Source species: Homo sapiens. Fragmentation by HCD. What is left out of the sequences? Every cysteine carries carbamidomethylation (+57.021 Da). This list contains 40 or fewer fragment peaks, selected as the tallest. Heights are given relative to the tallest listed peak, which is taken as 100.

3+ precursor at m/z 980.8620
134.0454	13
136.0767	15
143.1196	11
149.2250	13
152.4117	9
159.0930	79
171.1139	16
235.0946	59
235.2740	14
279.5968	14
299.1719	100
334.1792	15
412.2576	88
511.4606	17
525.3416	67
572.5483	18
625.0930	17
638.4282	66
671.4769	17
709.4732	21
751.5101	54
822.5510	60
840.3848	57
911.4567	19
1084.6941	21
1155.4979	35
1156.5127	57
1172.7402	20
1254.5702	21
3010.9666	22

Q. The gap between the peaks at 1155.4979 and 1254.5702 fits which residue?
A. gap=99.0723; residue=valine (V); residue mass=99.0684

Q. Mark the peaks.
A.
ion	m/z
y1	134.0454
y2	235.0946
y7	840.3848
y9	1155.4979
y10	1254.5702
b2	171.1139
b3	299.1719
b4	412.2576
b5	525.3416
b6	638.4282
b7	751.5101
b8	822.5510
b10	1084.6941
a2	143.1196
internal-AYV	334.1792
Y immonium	136.0767
W immonium	159.0930

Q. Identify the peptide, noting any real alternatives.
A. AVQLLILAYVIGWVFVWEKGYQETD (prob. 0.99)

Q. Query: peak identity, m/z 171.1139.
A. Peak at m/z 171.1139, assigned b2: the first 2 residues (AV), charge 1+.